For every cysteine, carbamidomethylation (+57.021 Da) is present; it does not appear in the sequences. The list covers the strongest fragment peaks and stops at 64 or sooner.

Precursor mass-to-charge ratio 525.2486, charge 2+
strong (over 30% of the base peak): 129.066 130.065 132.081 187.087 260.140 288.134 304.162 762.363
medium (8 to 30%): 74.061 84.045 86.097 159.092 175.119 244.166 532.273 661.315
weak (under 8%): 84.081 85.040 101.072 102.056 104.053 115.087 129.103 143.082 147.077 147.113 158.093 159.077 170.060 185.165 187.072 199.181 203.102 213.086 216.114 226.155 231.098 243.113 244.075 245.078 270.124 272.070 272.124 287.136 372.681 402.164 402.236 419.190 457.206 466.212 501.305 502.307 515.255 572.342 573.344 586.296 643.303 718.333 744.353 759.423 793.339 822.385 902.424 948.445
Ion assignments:
  762.363 y6+
  260.140 a2+
  304.162 y2+
  288.134 b2+
  159.092 imm(W)
  661.315 y5+
  86.097 imm(L/I)
  74.061 a1+
  175.119 y1+
  532.273 y4+
  84.045 imm(E-H2O)
  419.190 y3+
  231.098 internal-TE
  213.086 internal-TE-H2O
  102.056 imm(E)
  270.124 b2-H2O+
  948.445 y7+
  287.136 y2-NH3+
  744.353 y6-H2O+
  372.681 y6-H2O++
  402.164 y3-NH3+
  158.093 y1-NH3+
  203.102 internal-TE-CO
  245.078 internal-DE
  466.212 y7-NH3++
  643.303 y5-H2O+
Candidate: TWTELDER
Assignment confidence: very high
Molecular formula: C45H68N12O17
Calculated mass: 1048.4825 Da
Precursor mass error: +0.1 ppm
Share of listed intensity explained: 65%
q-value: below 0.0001
Protein match: dITP/XTP pyrophosphatase (Pden_0011, A1AXY4)
Location: 109-116
Species: Paracoccus denitrificans
Precursor neutral mass: 1048.483 Da
Order taken from the database: none

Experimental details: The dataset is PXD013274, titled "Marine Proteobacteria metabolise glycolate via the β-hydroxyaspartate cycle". Organism of origin: Paracoccus denitrificans PD1222. Conditions of this sample: strain: PD1222; material: cells; time: mid-exponential phase; extract: SDS lysate, tryptic peptides (SP3). The proteins were cleaved with trypsin. What were the spectra measured on? Q Exactive.